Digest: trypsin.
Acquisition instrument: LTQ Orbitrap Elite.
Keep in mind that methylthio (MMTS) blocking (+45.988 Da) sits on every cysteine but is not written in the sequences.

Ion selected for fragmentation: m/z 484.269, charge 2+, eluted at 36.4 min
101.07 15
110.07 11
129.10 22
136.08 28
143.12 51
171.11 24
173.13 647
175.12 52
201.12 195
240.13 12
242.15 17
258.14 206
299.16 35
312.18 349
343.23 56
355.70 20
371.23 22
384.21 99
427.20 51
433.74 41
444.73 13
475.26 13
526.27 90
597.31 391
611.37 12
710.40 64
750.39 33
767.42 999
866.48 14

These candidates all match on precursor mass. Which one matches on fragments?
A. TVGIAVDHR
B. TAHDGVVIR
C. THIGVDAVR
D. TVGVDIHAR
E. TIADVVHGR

A, namely TVGIAVDHR.

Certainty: 0.99
Explained peaks:
175.12,y1
312.18,y2
427.20,y3
526.27,y4
597.31,y5
299.16,y5^2
710.40,y6
355.70,y6^2
767.42,y7
384.21,y7^2
866.48,y8
433.74,y8^2
201.12,b2
258.14,b3
371.23,b4
750.39,y7-NH3
240.13,b3-H2O
173.13,a2
343.23,a4
475.26,precursor-H2O^2
143.12,int. GI-CO
171.11,int. GI
242.15,int. GIA
110.07,imm H